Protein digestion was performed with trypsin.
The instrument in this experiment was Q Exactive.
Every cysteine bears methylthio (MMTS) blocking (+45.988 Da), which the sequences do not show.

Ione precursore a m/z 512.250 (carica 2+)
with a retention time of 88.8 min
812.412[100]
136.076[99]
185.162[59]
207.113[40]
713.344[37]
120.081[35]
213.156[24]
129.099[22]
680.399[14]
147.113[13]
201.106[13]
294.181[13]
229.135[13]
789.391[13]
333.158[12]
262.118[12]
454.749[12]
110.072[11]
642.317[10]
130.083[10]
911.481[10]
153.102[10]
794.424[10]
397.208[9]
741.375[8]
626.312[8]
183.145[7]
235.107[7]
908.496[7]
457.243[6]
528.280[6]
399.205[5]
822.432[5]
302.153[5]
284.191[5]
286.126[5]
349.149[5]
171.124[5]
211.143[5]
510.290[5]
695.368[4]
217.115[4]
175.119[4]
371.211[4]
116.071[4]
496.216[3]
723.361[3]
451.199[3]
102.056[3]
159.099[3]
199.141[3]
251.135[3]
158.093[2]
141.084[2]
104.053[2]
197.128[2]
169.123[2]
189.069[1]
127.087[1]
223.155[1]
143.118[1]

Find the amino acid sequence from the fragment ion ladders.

The precursor's neutral mass is 1022.485 Da, given m/z 512.250 and charge 2+.

y ions in order from the C-terminus, measured from water plus a proton (19.018):
y1 147.113: +128.095 = K
y2 294.181: +147.068 = F
y3 457.243: +163.062 = Y
y4 528.280: +71.037 = A
y5 642.317: +114.037 = N
y6 789.391: +147.074 = F
MH+ minus the last y ion: 234.10 = a gap (could be A + Y, or F + S, or H + P, in either order)

b series, read from the N-terminus, starting from a proton (1.007):
b2 235.107: +234.100 = a gap (could be A + Y, or F + S, or H + P, in either order)
b4 496.216: +261.109 = a gap (could be F + N, in either order)

Sequence with mass gaps: <234.100>FNAYFK.

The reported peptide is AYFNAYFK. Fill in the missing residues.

234.100 Da is AY, whose residues add up to 234.100.
The peptide's calculated mass is 1022.486 Da.

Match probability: 99%
Assignments:
- immonium F, 120.081
- immonium Y, 136.076
- y1, 147.113
- a2, 207.113
- b2, 235.107
- y2, 294.181
- int. NAY, 349.149
- y3, 457.243
- b4, 496.216
- y4, 528.280
- y5, 642.317
- y6, 789.391